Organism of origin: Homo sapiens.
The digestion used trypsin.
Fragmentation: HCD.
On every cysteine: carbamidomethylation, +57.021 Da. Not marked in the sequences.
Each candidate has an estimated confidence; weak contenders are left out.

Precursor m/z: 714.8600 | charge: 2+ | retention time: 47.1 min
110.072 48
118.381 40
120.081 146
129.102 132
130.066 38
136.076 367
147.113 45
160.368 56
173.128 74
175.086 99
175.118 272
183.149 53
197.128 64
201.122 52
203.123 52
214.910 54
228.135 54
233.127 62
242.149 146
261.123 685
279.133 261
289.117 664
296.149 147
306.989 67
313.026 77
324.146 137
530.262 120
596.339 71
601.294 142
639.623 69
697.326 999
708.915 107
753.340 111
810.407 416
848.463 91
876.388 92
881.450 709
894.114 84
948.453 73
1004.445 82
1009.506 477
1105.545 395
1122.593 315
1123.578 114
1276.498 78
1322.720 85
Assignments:
ion	m/z
y1 +R	175.118
y5	697.326
y6 +L	810.407
y7 +A	881.450
y8 +Q	1009.506
y9 +L	1122.593
b2-H2O	289.117
b4-H2O	530.262
b5-H2O	601.294
a2	279.133
int PY-CO	233.127
int LQ	242.149
int PY	261.123
F immonium	120.081
Y immonium	136.076
Suggested sequence: [Acetyl]-TYLQALPYFDR, very high, 99%
Monoisotopic mass: 1427.7085 Da
Explained intensity: 68%
Backbone bonds with an ion: 6 of 10
From protein: NADH dehydrogenase [ubiquinone] iron-sulfur protein 2, mitochondrial (NDUFS2, O75306)
Species: Homo sapiens
Precursor neutral mass: 1427.705 Da
Order taken from the database: T1-Y2, P7-D10